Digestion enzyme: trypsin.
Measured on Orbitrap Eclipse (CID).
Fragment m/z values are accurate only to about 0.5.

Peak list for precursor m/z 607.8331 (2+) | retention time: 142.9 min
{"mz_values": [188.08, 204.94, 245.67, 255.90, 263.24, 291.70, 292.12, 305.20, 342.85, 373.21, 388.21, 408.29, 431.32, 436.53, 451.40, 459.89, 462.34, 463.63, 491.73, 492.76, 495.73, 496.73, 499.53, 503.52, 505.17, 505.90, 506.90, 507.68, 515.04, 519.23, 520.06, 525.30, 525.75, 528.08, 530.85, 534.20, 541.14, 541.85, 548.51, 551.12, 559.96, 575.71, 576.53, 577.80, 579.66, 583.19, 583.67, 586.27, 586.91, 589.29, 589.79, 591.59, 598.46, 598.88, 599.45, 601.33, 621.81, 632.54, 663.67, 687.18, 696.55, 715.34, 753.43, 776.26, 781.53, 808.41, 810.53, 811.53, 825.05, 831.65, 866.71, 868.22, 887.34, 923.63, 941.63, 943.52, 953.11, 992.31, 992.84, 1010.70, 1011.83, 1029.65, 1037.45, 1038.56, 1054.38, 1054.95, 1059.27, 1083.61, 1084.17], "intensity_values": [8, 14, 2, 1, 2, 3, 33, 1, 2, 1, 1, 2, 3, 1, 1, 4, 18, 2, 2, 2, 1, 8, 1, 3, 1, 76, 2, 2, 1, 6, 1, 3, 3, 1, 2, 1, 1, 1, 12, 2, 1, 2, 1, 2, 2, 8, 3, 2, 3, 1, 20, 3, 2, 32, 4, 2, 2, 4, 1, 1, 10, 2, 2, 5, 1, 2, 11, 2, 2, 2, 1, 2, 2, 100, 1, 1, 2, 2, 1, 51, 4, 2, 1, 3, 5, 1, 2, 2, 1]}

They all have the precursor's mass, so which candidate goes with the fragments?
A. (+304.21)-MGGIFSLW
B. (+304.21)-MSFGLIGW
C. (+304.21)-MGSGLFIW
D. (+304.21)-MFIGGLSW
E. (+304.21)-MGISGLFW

Pick D, (+304.21)-MFIGGLSW.

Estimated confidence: confident, 99%
Peak assignments: 188.08 (y1-NH3); 204.94 (y1); 292.12 (y2); 408.29 (a1); 462.34 (y4); 519.23 (y5); 520.06 (y5 iso1); 583.19 (b2); 598.88 (parent-H2O^2); 632.54 (y6); 696.55 (b3); 753.43 (b4); 810.53 (b5); 811.53 (b5 iso1); 923.63 (b6); 1010.70 (b7); 1011.83 (b7 iso1)